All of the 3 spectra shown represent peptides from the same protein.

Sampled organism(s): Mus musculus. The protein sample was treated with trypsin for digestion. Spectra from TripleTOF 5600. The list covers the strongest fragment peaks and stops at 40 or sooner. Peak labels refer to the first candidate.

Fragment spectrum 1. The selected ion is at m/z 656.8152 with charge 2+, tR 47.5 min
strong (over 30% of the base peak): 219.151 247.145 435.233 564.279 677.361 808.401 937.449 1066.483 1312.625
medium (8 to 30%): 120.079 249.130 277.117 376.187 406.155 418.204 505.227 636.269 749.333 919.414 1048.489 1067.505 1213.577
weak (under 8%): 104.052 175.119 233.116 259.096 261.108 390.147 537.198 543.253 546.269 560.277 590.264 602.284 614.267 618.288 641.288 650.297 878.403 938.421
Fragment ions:
ion	m/z
immonium M	104.052
immonium F	120.079
y1	175.119
a2	219.151
b2	247.145
int(FE)	277.117
b3	376.187
y3-NH3	418.204
y3	435.233
b4	505.227
int(FEEM)	537.198
y4-H2O	546.269
y4	564.279
b5	636.269
y5	677.361
y6	808.401
b7	878.403
y7	937.449
y8-H2O	1048.489
y8	1066.483
y9	1213.577
precursor	1312.625
Proposed peptide: VFEEMIEPYR, near certain

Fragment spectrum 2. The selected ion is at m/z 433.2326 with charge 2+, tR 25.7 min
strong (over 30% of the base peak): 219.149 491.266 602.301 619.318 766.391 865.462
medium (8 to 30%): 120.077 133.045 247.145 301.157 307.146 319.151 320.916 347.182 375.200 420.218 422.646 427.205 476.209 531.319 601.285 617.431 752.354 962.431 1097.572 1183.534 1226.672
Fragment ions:
ion	m/z
immonium C(cam)	133.045
a2	219.149
b2	247.145
y2	307.146
b3	375.200
y4	491.266
y5-NH3	602.301
y5	619.318
y6	766.391
precursor	865.462
Proposed peptide: VFQALC[Carbamidomethyl]K, near certain

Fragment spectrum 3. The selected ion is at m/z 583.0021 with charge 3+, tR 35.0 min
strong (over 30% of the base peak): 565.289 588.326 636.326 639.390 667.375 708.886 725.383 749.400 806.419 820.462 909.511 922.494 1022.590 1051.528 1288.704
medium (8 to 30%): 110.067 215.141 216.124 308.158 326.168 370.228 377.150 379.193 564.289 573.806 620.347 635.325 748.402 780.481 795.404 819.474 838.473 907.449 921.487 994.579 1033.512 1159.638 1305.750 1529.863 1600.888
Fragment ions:
ion	m/z
y5	588.326
b11-NH3^2	636.326
a6	639.390
b6	667.375
b12^2	708.886
y6	725.383
b7	780.481
y7-H2O	820.462
y7	838.473
b8	909.511
b9	1022.590
b10	1159.638
b11	1288.704
b13	1529.863
b14	1600.888
Proposed peptide: VNRPSLLEIHEQLAK, near certain

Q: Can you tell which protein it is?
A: Solute carrier family 12 member 1 (Slc12a1, P55014).

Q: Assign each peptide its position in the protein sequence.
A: VNRPSLLEIHEQLAK (122-136), VFQALCK (514-520), VFEEMIEPYR (986-995).

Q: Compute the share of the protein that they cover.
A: The peptides include 32 of the 1095 residues of the protein (3%).